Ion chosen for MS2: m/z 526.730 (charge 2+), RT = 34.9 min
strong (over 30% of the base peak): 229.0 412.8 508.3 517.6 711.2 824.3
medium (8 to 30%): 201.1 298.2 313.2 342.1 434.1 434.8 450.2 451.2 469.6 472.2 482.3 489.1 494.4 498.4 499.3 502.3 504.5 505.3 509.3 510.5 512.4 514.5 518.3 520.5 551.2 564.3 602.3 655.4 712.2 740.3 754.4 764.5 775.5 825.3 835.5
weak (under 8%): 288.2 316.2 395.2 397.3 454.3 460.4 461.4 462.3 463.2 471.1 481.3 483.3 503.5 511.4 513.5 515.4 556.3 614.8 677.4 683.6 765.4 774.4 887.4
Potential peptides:
#1 DLIC(cam)THFM(ox) 99%
Modifications: carbamidomethylation on C4 and oxidation on M8 | Calculated mass: 1051.4467 Da | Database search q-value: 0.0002 | Order taken from the database: D1-L2
Labelled peaks:
201.1	a2
229.0	b2
313.2	y2
342.1	b3
412.8	y6(2+)
450.2	y3
502.3	b4
517.6	prec-H2O(2+)
551.2	y4
711.2	y5
712.2	y5 iso1
740.3	b6
824.3	y6
825.3	y6 iso1
887.4	b7

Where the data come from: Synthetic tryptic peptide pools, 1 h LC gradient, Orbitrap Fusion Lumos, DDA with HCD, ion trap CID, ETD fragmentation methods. Recorded for this sample: run type: standard; material: synthetic tryptic peptide pool. Fragmentation technique: CID. MS2 resolution: low (0.5 m/z tolerance). Origin: chemical peptide synthesis.